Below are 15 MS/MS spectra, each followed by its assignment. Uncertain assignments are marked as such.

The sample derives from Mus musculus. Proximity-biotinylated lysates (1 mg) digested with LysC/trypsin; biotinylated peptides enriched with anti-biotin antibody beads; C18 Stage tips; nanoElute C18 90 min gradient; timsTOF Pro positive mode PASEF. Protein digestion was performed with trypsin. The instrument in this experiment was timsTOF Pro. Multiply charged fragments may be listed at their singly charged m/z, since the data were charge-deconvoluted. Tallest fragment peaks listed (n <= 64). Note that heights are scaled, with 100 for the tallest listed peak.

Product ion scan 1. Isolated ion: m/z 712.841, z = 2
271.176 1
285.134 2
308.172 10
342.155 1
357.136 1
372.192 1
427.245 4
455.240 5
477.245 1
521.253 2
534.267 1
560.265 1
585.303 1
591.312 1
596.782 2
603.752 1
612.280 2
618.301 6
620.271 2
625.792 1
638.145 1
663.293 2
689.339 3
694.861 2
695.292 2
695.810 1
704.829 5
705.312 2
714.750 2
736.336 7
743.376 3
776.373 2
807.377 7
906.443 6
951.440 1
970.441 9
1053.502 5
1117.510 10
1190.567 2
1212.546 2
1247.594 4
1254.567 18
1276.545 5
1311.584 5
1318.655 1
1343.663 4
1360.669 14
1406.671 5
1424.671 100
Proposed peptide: IGHFYASQM(+15.99)AQR
Assignment confidence: 0.99
Mods: oxidation on M9
Ions assigned: y(4)+ (521.253), y(6)+ (736.336), y(7)+ (807.377), y(8)+ (970.441), y(9)+ (1117.510), y(10)+ (1254.567), y(11)+ (1311.584), b(3)+ (308.172), b(4)+ (455.240), b(5)+ (618.301), b(6)+ (689.339), b(7)+ (776.373), y(7)-CH4SO+ (743.376), y(8)-CH4SO+ (906.443), y(10)-CH4SO+ (1190.567), y(11)-CH4SO+ (1247.594), a(4)+ (427.245), p+ (1424.671), internal-GHF (342.155)

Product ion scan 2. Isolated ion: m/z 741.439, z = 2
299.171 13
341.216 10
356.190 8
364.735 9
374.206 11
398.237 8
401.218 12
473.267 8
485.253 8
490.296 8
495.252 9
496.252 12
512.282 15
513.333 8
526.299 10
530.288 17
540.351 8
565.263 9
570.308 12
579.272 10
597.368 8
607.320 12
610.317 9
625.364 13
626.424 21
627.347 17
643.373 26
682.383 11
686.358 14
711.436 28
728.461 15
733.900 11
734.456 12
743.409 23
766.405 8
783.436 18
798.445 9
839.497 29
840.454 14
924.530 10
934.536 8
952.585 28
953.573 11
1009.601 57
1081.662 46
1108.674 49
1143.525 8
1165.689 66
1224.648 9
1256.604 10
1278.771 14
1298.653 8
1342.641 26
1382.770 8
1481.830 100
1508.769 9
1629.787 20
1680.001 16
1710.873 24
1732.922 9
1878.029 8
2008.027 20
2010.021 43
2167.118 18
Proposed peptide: VLITGGLGQLGVGLAN
Assignment confidence: 0.90
Mods: none
Ions assigned: y(4)+ (374.206), y(5)+ (473.267), y(6)+ (530.288), y(7)+ (643.373), b(8)+ (711.436), b(9)+ (839.497), b(10)+ (952.585), b(11)+ (1009.601), b(12)+ (1108.674), b(13)+ (1165.689), b(14)+ (1278.771), y(3)-H2O+ (299.171), y(4)-H2O+ (356.190), internal-VGLA (341.216), internal-QLGV (398.237)

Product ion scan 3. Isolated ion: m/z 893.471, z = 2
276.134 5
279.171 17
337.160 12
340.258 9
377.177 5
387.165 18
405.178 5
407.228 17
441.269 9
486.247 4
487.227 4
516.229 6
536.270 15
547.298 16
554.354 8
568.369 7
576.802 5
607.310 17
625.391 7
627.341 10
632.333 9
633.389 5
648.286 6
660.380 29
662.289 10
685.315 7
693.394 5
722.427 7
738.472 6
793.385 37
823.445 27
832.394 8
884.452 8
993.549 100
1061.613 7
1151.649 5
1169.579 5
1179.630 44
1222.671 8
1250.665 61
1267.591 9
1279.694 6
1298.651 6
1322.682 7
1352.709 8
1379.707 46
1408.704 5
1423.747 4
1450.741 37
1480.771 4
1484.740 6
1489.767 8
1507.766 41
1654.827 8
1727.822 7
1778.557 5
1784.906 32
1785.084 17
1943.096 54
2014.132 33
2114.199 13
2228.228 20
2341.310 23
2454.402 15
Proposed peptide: GHAAPILYAVWAEAGFL
Assignment confidence: 0.99
Mods: none
Ions assigned: y(2)+ (279.171), y(4)+ (407.228), y(5)+ (536.270), y(6)+ (607.310), y(7)+ (793.385), y(12)+ (1352.709), b(4)+ (337.160), b(6)+ (547.298), b(7)+ (660.380), b(8)+ (823.445), b(10)+ (993.549), b(11)+ (1179.630), b(12)+ (1250.665), b(13)+ (1379.707), b(14)+ (1450.741), b(15)+ (1507.766), b(16)+ (1654.827), b(15)-H2O+ (1489.767), a(12)+ (1222.671), internal-AGF (276.134), internal-WAE (387.165), internal-EAGF (405.178)

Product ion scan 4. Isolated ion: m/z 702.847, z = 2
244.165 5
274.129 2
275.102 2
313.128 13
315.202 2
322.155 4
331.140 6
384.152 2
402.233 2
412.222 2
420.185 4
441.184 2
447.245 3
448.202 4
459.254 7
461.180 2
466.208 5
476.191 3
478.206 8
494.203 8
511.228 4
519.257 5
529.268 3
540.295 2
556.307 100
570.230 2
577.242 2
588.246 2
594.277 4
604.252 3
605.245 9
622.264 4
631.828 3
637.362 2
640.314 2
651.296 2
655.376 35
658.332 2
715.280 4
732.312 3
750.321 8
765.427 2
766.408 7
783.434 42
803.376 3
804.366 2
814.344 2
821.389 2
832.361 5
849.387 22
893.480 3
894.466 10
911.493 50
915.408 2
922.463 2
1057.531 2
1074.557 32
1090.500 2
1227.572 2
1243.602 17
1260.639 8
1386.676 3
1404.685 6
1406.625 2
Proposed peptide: unassigned

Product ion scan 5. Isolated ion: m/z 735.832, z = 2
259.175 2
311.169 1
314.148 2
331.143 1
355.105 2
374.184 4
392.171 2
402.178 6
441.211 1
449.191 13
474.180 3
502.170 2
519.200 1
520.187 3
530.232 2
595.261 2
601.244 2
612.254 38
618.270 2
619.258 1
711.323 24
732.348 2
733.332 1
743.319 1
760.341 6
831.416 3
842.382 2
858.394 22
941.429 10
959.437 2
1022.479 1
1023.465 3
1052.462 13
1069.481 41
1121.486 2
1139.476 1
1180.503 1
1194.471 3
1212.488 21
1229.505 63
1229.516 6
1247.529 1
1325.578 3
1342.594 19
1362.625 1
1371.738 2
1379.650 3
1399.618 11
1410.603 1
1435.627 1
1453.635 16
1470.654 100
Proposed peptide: QLC(+57.02)SALDHM(+15.99)HSR
Assignment confidence: 0.45
Ions assigned: y(9)+ (1069.481), y(10)+ (1229.516), y(11)+ (1342.594), b(3)+ (402.178), y(9)-NH3+ (1052.462), y(10)-NH3+ (1212.488), y(11)-NH3+ (1325.578), a(3)+ (374.184), p+ (1470.654)

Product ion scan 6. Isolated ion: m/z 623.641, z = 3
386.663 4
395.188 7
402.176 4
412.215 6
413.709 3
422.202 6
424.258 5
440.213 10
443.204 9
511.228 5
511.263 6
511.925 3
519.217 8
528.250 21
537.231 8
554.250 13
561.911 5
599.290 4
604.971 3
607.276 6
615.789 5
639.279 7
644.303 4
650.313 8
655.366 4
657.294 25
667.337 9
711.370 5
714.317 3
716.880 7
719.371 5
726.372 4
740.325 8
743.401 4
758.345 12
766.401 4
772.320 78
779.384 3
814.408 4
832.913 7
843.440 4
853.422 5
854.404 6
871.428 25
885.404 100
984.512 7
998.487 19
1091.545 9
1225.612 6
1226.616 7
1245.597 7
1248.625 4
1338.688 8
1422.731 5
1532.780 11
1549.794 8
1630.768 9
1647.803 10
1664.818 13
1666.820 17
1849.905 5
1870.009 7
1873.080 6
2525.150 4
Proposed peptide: GFDQT(-18.01)INLILDESHER
Assignment confidence: 0.90
Mods: dehydration on T5
Ions assigned: y(4)+ (528.250), y(5)+ (657.294), y(6)+ (772.320), y(6)++ (386.663), y(7)+ (885.404), y(7)++ (443.204), y(8)+ (998.487), y(10)+ (1225.612), y(11)+ (1338.688), y(12)++ (711.370), y(13)+ (1549.794), y(14)+ (1664.818), y(14)++ (832.913), b(6)+ (644.303), b(7)+ (758.345), b(8)+ (871.428), b(9)+ (984.512), y(4)-NH3+ (511.228), y(5)-H2O+ (639.279), y(13)-NH3+ (1532.780), y(13)-H2O++ (766.401), y(14)-NH3+ (1647.803), b(8)-H2O+ (853.422), b(8)-NH3+ (854.404), internal-DQT(-18.01)I (440.213), y(10)+ M+1 (1226.616)

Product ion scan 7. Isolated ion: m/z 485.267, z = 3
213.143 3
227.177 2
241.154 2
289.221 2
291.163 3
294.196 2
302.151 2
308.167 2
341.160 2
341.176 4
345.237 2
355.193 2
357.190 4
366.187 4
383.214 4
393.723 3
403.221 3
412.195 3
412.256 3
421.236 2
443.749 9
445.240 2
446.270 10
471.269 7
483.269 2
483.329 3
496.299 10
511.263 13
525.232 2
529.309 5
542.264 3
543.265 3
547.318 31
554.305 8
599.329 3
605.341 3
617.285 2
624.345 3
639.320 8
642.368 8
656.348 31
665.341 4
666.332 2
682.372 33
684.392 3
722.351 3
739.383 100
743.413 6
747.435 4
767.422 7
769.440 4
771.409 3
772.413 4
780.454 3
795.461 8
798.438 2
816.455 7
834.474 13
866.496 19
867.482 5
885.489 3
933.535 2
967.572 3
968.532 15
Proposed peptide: FPGWVALWLHAR picked at isotope +1
Assignment confidence: 0.99
Mods: none
Ions assigned: y(3)+ (383.214), y(4)+ (496.299), y(5)+ (682.372), y(6)+ (795.461), y(7)+ (866.496), b(3)+ (302.151), b(7)+ (771.409), y(3)-NH3+ (366.187), y(5)-NH3+ (665.341), b(7)+ M+1 (772.413)

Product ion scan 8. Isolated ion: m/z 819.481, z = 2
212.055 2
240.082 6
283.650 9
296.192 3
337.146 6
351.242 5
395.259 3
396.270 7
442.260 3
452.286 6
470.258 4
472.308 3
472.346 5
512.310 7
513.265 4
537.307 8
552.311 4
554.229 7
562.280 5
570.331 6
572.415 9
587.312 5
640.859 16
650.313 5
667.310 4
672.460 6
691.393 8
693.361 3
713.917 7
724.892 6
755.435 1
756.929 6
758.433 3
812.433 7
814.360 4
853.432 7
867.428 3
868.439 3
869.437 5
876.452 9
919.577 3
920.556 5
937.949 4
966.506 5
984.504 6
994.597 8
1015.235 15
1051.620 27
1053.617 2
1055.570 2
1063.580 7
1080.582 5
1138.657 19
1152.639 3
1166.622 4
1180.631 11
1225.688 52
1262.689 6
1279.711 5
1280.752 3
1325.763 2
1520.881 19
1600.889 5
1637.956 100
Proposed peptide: VLTVSSGGQHTVLLVK
Assignment confidence: 0.90
Mods: none
Ions assigned: y(4)+ (472.346), y(6)+ (672.460), y(9)+ (994.597), y(10)+ (1051.620), y(11)+ (1138.657), y(12)+ (1225.688), b(10)+ (966.506), b(12)+ (1166.622), b(13)+ (1279.711), y(8)-H2O+ (919.577), y(8)-NH3+ (920.556), y(15)-H2O+ (1520.881), b(3)-H2O+ (296.192), b(4)-H2O+ (395.259), b(13)-NH3+ (1262.689), p+ (1637.956)

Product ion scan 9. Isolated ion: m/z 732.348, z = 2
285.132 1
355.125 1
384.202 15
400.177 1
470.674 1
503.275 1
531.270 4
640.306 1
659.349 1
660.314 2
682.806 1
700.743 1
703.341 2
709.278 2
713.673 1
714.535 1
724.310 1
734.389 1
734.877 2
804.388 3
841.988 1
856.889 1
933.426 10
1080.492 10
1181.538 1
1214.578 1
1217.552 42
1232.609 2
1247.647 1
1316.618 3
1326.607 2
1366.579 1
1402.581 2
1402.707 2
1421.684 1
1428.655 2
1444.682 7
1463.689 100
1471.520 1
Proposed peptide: FVHFETQEAAER
Assignment confidence: 0.99
Mods: none
Ions assigned: y(6)+ (703.341), y(7)+ (804.388), y(8)+ (933.426), y(9)+ (1080.492), y(10)+ (1217.552), y(11)+ (1316.618), b(3)+ (384.202), b(4)+ (531.270), b(5)+ (660.314), a(4)+ (503.275), p+ (1463.689)

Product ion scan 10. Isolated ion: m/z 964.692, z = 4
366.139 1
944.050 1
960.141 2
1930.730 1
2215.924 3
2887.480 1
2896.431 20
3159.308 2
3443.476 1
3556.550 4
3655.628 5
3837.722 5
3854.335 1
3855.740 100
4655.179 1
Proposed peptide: SLVLQRPQTWGDC(+57.02)VTWAC(+57.02)HHW(+31.99)HTQYC(+57.02)NNIR
Assignment confidence: 0.15
Not ruled out: SLVLQRPQTWGDC(+57.02)VTW(+31.99)AC(+57.02)HHWHTQYC(+57.02)NNIR 0.15
Localization is not certain.
Ions assigned, taking the likeliest candidate: y(16)+ (2215.924), y(24)+ (3159.308), y(26)+ (3443.476), y(27)+ (3556.550), y(28)+ (3655.628), p+ (3855.740)

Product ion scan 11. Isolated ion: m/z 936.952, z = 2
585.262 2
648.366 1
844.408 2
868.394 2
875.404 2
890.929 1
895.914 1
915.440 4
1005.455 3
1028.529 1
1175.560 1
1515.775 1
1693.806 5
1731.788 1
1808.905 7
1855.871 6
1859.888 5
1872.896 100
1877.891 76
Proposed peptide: NQDQVIAVHIDNGFM(+15.99)R
Assignment confidence: 0.90
Mods: oxidation on M15
Ions assigned: y(7)+ (868.394), y(8)+ (1005.455), y(10)+ (1175.560), y(13)+ (1515.775), b(5)+ (585.262), p+ (1872.896)

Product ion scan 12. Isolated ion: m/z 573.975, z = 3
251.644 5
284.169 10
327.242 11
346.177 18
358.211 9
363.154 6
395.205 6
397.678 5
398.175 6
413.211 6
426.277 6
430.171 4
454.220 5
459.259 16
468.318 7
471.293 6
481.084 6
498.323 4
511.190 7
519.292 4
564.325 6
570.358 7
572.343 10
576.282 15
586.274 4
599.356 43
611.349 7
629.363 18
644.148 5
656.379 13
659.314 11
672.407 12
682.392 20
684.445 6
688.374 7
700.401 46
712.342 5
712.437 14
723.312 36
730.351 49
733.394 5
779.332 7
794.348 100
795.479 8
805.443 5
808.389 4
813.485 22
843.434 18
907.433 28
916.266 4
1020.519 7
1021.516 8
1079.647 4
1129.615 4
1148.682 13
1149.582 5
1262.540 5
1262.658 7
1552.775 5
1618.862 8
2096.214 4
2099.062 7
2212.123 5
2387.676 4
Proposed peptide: TPFILGALIAM(+15.99)YEHK
Assignment confidence: 0.99
Mods: oxidation on M11
Ions assigned: y(2)+ (284.169), y(3)+ (413.211), y(4)+ (576.282), y(5)+ (723.312), y(6)+ (794.348), y(6)++ (397.678), y(7)+ (907.433), y(7)++ (454.220), y(8)+ (1020.519), y(14)+ (1618.862), b(3)+ (346.177), b(4)+ (459.259), b(5)+ (572.343), b(6)+ (629.363), b(7)+ (700.401), b(8)+ (813.485), y(3)-H2O+ (395.205), y(5)-CH4SO+ (659.314), y(6)-CH4SO+ (730.351), y(7)-CH4SO+ (843.434), b(6)-H2O+ (611.349), b(7)-H2O+ (682.392), b(8)-H2O+ (795.479), a(7)+ (672.407), internal-PFI (358.211), internal-YEH (430.171), internal-PFIL (471.293), internal-PFILGA (599.356), y(8)+ M+1 (1021.516)

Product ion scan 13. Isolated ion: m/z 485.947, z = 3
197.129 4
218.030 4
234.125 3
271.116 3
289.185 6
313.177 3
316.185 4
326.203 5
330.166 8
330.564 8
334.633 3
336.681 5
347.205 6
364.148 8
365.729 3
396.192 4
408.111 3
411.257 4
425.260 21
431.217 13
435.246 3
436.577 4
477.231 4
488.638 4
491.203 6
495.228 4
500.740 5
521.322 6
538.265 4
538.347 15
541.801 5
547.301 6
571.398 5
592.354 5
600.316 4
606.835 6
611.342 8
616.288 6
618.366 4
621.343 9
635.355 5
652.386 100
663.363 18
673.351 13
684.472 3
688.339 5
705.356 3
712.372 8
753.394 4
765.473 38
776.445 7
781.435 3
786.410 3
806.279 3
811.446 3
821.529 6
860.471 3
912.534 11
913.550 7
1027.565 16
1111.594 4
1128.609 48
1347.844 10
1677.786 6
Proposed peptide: LTITDFINILHR
Assignment confidence: 0.99
Mods: none
Ions assigned: y(3)+ (425.260), y(4)+ (538.347), y(5)+ (652.386), y(6)+ (765.473), y(7)+ (912.534), y(8)+ (1027.565), y(9)+ (1128.609), y(10)++ (621.343), y(4)-NH3+ (521.322), y(5)-NH3+ (635.355), y(9)-NH3+ (1111.594), y(11)-NH3++ (663.363), b(2)-H2O+ (197.129), b(4)-H2O+ (411.257), b(6)-H2O+ (673.351), internal-TIT (316.185), internal-ITD (330.166), internal-TDF (364.148), internal-ITDF (477.231)

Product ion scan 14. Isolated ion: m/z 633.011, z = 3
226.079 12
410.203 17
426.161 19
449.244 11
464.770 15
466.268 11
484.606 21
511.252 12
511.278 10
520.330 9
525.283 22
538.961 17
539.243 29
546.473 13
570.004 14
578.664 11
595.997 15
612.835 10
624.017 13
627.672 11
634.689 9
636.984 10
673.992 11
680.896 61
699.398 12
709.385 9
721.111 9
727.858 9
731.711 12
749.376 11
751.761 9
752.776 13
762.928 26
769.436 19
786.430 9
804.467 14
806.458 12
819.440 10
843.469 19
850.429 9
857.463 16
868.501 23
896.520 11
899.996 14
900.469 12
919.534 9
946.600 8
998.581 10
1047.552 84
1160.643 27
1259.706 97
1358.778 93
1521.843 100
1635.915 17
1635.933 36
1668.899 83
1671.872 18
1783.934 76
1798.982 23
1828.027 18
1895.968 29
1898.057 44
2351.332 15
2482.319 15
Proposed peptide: LDFYVVLGRPGFSIADK
Assignment confidence: 0.99
Mods: none
Ions assigned: y(10)+ (1047.552), y(12)+ (1259.706), y(13)+ (1358.778), y(14)+ (1521.843), y(15)+ (1668.899), y(16)+ (1783.934), b(4)+ (539.243), b(10)+ (1160.643), a(4)+ (511.252), internal-FYV (410.203), internal-DFY (426.161)

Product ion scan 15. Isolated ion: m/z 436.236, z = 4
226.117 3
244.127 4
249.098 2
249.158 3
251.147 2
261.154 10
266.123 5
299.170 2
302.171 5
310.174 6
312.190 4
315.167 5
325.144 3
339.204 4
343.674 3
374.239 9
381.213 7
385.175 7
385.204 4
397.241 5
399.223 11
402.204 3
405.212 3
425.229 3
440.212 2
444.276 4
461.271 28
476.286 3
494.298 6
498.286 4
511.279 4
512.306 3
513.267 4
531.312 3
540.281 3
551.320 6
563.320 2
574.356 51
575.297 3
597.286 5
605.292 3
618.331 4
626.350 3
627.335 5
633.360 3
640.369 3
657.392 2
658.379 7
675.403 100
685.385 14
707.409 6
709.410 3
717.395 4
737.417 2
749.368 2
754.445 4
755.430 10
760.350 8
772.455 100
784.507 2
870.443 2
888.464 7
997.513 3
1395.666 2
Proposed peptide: HQHTISALHWSPTVK
Assignment confidence: 0.45
Ions assigned: y(4)+ (444.276), y(5)+ (531.312), y(6)+ (717.395), b(2)+ (266.123), b(8)+ (888.464), b(9)++ (513.267), b(12)+ (1395.666), y(9)-NH3++ (511.279), b(2)-NH3+ (249.098), b(3)-H2O+ (385.175), b(6)-H2O++ (343.674), b(8)-H2O+ (870.443)